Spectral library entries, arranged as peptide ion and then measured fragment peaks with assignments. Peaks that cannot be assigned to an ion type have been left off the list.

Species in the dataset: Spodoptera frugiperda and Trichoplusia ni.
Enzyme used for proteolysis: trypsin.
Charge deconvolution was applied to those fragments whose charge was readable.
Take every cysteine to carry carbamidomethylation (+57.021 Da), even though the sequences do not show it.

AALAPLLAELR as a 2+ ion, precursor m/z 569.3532
115.09 74 a2
141.10 37 int AP-CO
143.08 115 b2
157.13 118 int AL-CO
158.09 22 y1-NH3
169.10 59 int AP
175.12 132 y1
183.15 199 int PL-CO
185.13 102 int AL
199.18 16 int LL-CO
211.14 310 int PL
227.17 15 int LL
238.16 15 b3-H2O
256.17 501 b3
282.18 41 int LAP
288.20 150 y2
324.23 54 int PLL
395.26 39 int LAPL
417.25 23 y3
488.28 107 y4
524.30 44 int PLLAE
601.37 195 y5
714.45 104 y6
794.48 41 y7-NH3
811.50 999 y7
882.54 172 y8
995.62 45 y9
Assignment confidence: 0.99